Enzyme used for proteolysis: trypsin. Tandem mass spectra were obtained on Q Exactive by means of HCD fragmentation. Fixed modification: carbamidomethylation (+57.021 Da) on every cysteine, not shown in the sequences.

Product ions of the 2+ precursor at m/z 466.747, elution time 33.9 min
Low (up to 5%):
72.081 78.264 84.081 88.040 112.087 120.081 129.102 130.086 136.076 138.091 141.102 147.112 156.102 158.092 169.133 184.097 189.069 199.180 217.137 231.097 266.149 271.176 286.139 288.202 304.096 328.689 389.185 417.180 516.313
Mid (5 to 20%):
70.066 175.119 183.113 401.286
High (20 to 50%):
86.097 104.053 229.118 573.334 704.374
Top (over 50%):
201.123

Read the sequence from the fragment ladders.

The neutral mass is 931.479 Da for the 2+ precursor at m/z 466.747.

From a start of water plus a proton (19.018), the y ions read from the C-terminal end:
y1 175.119: +156.101 = R
y2 288.202: +113.083 = L/I
y3 401.286: +113.084 = L/I
y4 516.313: +115.027 = D
y5 573.334: +57.021 = G
y6 704.374: +131.040 = M
The gap from the last y ion to the whole peptide (MH+) is 228.11, which corresponds to a mass that would fit D + L/I, or E + V, or M + P

Stepping through the b ions from the N-terminus, beginning from a proton (1.007):
b2 229.118: +228.111 = a mass that would fit D + L/I, or E + V, or M + P
b4 417.180: +188.062 = a mass that would fit G + M, or S + T

Together the steps give (228.111 Da)MGDLLR, with each open stretch written as its mass. L is written for L/I.

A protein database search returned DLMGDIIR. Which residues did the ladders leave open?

The gap of 228.111 is DL, calculated 228.111.
Total: 931.480 Da calculated, 931.479 Da from the precursor.

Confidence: secure
Assignments: 201.12 a2; 104.05 Imm-M; 86.10 Imm-L/I; 573.33 y5; 704.37 y6; 229.12 b2; 175.12 y1; 401.29 y3; 304.10 internal-MGD; 88.04 a1; 271.18 y2-17; 286.14 internal-GDI; 516.31 y4; 288.20 y2; 389.19 a4; 417.18 b4; 158.09 y1-17; 189.07 internal-MG; 112.09 Imm-R-17